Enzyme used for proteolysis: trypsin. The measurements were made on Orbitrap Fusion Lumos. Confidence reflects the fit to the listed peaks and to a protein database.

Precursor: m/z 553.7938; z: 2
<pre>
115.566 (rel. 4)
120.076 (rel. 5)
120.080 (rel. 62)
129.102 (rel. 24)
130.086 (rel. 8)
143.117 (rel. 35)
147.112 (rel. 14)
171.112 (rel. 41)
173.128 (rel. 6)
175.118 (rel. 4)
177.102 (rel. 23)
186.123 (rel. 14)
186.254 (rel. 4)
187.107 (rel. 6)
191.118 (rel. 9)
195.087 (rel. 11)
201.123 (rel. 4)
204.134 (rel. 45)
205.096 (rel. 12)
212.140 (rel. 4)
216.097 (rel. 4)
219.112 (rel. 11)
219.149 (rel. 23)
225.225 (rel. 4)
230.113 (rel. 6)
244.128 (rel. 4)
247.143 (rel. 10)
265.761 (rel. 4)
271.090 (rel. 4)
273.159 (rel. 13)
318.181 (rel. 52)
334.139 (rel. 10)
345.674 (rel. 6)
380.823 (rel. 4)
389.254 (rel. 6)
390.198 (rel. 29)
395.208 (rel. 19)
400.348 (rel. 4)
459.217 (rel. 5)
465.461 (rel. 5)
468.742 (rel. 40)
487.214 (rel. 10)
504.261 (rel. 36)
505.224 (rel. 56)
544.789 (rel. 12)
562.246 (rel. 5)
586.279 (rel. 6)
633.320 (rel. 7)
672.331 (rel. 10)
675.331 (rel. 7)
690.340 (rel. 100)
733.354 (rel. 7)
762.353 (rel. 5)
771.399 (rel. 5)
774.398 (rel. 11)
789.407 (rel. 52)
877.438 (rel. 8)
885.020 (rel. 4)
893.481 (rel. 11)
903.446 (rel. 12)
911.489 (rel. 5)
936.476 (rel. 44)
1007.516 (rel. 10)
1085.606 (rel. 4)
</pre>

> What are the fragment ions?
690.340 [y7]; 120.080 [imm. F]; 505.224 [y5]; 789.407 [y8]; 318.181 [b3]; 204.134 [y2]; 936.476 [y9]; 171.112 [b2]; 468.742 [y9^2+]; 504.261 [y10^2+]; 143.117 [a2]; 390.198 [y4]; 129.102 [y1-18]; 219.149 [int. FV-28]; 395.208 [y8^2+]; 147.112 [y1]; 186.123 [y2-18]; 544.789 [precursor-18^2+]; 219.112 [int. AF]; 247.143 [int. FV]; 1007.516 [y10]; 672.331 [y7-18]; 487.214 [y5-18]; 191.118 [int. AF-28]; 130.086 [y1-17]; 633.320 [y6]; 345.674 [y7^2+]; 187.107 [y2-17]; 771.399 [y8-18]; 244.128 [int. KN[Deamidated]]

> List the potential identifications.
- VAFVGKN[Deamidated]GEGK (firm)

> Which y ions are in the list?
y1, y2, y4, y5, y6, y7, y8, y9 and y10.

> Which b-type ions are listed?
b2 and b3.